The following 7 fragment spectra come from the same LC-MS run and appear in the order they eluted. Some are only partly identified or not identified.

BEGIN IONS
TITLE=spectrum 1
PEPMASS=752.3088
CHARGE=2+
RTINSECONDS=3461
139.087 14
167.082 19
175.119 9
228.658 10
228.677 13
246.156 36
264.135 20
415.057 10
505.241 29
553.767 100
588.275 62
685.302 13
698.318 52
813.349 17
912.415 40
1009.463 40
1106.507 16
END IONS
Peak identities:
553.767,y10++
588.275,y11-H3PO4++
698.318,y6
912.415,y8
1009.463,y9
246.156,y2
505.241,y9++
813.349,y7
1106.507,y10
175.119,y1
Suggested sequence: ETS[Phospho]PPVDGHEEAR
Assignment confidence: 98%
Lower-ranked matches: none
Matched intensity: 80%
Protein match: RNA-binding protein Musashi homolog 1 (msi-1, G5EFS2)
Observed mass: 1502.603 Da

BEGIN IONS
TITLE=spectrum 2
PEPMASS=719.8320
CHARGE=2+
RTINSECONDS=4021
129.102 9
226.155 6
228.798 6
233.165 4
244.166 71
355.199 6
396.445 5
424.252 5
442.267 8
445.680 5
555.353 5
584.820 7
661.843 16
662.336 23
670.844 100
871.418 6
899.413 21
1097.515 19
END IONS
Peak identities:
670.844,precursor-H3PO4++
244.166,y2
899.413,b9-H3PO4
1097.515,b11-H3PO4
129.102,y1-H2O
442.267,y4
584.820,y11-H3PO4++
226.155,y2-H2O
555.353,y5
424.252,y4-H2O
Suggested sequence: GDS[Phospho]RESATLPTPK
Assignment confidence: 45%
Lower-ranked matches: GDSRES[Phospho]ATLPTPK (30%); GDSRESAT[Phospho]LPTPK (15%)
The doubt is over which residue is modified.
Protein match: Major sperm protein (osm-10, Q22622)
Observed mass: 1437.649 Da

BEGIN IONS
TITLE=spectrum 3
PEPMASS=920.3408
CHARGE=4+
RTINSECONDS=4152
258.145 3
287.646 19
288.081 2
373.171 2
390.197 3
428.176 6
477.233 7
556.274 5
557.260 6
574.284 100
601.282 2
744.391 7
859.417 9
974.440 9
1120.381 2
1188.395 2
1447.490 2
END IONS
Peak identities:
574.284,y5
287.646,y5++
974.440,y9
859.417,y8
744.391,y7
477.233,y4
557.260,y5-NH3
428.176,PSNE internal
556.274,y5-H2O
258.145,b2
390.197,y3
373.171,b3
1447.490,b25-H3PO4++
601.282,b5
288.081,DDG internal
Suggested sequence: EKDLDES[Phospho]DDM[Oxidation]TENEDHDEM[Oxidation]ANEDDGIPSNEK
Assignment confidence: 60%
Lower-ranked matches: EKDLDESDDM[Oxidation]T[Phospho]ENEDHDEM[Oxidation]ANEDDGIPSNEK (30%)
The doubt is over which residue is modified.
Protein match: Alpha,alpha-trehalose-phosphate synthase [UDP-forming] 1 (tps-1, Q7YZT6)
Observed mass: 3677.334 Da

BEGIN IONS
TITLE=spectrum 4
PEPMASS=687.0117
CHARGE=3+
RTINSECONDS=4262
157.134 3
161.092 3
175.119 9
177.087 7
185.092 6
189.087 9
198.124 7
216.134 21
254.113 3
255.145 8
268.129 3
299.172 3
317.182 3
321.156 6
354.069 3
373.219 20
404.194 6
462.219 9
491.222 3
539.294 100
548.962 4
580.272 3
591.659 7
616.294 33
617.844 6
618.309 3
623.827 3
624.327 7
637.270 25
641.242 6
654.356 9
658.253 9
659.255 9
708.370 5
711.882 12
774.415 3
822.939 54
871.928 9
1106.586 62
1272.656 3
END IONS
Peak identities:
539.294,y5-H3PO4
822.939,y15-H3PO4++
637.270,y5
216.134,SK internal
373.219,y3
711.882,b13++
654.356,precursor-H3PO4+++
871.928,y15++
175.119,y1
189.087,b2
198.124,SK-H2O internal
185.092,PS internal
708.370,PERPID internal
317.182,b3
161.092,a2
623.827,y11-H3PO4++
774.415,y14-H3PO4++
299.172,b3-H2O
Suggested sequence: TSKPSTLPERPIDPS[Phospho]PTR
Assignment confidence: 90%
Lower-ranked matches: none
Matched intensity: 60%
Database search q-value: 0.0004
Protein match: ubiquitinyl hydrolase 1 (usp-50, G5EBW2)
Observed mass: 2058.013 Da

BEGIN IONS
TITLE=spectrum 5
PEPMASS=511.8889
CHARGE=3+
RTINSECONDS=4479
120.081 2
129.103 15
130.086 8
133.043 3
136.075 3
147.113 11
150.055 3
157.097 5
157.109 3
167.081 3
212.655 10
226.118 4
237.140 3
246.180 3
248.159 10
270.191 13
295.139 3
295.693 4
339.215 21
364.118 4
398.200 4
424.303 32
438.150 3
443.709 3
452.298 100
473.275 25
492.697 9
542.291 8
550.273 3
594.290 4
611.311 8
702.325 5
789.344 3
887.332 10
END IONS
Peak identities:
452.298,b4-H3PO4
473.275,y4
339.215,b3-H3PO4
129.103,y1-H2O
270.191,b2
147.113,y1
248.159,y2
887.332,y7
492.697,y8++
542.291,y5-H3PO4
130.086,y1-NH3
702.325,y6-H3PO4
226.118,PQ internal
789.344,y7-H3PO4
550.273,b4
443.709,y8-H3PO4++
237.140,y4++
133.043,Imm-C(cam)
Suggested sequence: RIS[Phospho]IPSC[Carbamidomethyl]S[Phospho]PQTK
Assignment confidence: 95%
Lower-ranked matches: none
Matched intensity: 73%
Protein match: G-protein coupled receptors family 3 profile domain-containing protein (gpr-158, O45500)
Observed mass: 1532.645 Da

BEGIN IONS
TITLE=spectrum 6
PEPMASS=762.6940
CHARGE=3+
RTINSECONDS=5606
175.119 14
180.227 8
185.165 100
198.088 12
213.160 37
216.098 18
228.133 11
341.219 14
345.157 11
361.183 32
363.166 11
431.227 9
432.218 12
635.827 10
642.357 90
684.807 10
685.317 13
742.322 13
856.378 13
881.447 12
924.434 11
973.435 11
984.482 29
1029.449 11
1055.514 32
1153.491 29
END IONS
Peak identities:
185.165,a2
642.357,y6
213.160,b2
1055.514,y11-H3PO4
361.183,y3
984.482,y10-H3PO4
1153.491,y11
216.098,QS internal
341.219,b3
175.119,y1
856.378,y16++
742.322,y14++
432.218,y4
198.088,QS-H2O internal
973.435,y18++
363.166,QSF internal
924.434,y18-H3PO4++
345.157,QSF-H2O internal
228.133,VQ internal
684.807,y13++
635.827,y13-H3PO4++
Suggested sequence: IVQSFIDDSKAGSES[Phospho]PLAGER
Assignment confidence: 85%
Lower-ranked matches: IVQSFIDDSKAGS[Phospho]ESPLAGER (15%)
The doubt is over which residue is modified.
Matched intensity: 91%
Protein match: BRCA1-associated protein homolog 2 (brap-2, Q95QN6)
Observed mass: 2285.060 Da

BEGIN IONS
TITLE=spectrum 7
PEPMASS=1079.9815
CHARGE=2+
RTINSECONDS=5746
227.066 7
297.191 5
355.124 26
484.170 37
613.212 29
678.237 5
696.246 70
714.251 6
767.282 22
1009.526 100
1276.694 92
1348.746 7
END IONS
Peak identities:
1009.526,y9
1276.694,y12
484.170,b4-H3PO4
613.212,b5-H3PO4
355.124,b3-H3PO4
227.066,b2-H3PO4
714.251,b6-H3PO4
Suggested sequence: [Acetyl]-S[Phospho]DQEETAPVAPPPLTAEER
Assignment confidence: 90%
Lower-ranked matches: none
Matched intensity: 73%
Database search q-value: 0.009
Protein match: ER to Golgi transport-related protein (C24D10.4, O44134)
Observed mass: 2157.948 Da

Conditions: The sample derives from Caenorhabditis elegans. The study asks how C. elegans encodes a learned salt concentration, and seeks neuronal targets of the kinase PKC-1. Neuron-specific proteins were biotinylated by pan-neuronal TurboID and enriched with streptavidin. Total and phosphopeptide profiles were then compared between pkc-1 loss-of-function mutants and worms expressing gain-of-function pkc-1 pan-neuronally, in triplicate. The sample: material: whole animals, neuronal proteins labelled by TurboID; genotype: pan-neuronal pkc-1(A160E) gain of function; pan-neuronal TurboID; time: young adult; extract: streptavidin-enriched proteins, phosphopeptides. Digest: trypsin. MS/MS on Q Exactive HF, fragmentation by HCD.